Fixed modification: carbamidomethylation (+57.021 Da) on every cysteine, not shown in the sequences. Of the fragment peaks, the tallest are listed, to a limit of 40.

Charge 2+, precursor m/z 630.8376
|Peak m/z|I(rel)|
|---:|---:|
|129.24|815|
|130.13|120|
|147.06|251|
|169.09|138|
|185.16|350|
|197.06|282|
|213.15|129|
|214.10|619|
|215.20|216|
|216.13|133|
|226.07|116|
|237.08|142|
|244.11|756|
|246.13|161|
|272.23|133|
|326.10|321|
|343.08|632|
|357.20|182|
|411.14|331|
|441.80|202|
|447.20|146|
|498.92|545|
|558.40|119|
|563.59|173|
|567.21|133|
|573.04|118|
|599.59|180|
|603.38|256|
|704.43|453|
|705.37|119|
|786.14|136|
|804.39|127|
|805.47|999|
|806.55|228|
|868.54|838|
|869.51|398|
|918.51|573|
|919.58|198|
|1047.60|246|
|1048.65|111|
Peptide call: VNELTTEDIVK (secure, 99%)
Modifications: none
Calculated mass: 1259.6609 Da
Bonds covered: 7 of 10
Ions assigned: y1 147.06 | y2 246.13 | y5 603.38 | y6 704.43 | y7 805.47 | y8 918.51 | y9 1047.60 | b2 214.10 | b3 343.08 | b2-NH3 197.06 | b3-NH3 326.10 | y6 13C 705.37 | y7 13C 806.55 | y8 13C 919.58 | y9 13C 1048.65

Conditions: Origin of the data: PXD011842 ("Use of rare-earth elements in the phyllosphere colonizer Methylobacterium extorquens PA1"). The sample was taken from Methylorubrum extorquens PA1. The proteins were cleaved with trypsin. Precursors were fragmented using HCD; instrument: Orbitrap Fusion. Low-resolution MS/MS; allow 0.5 m/z on fragment masses.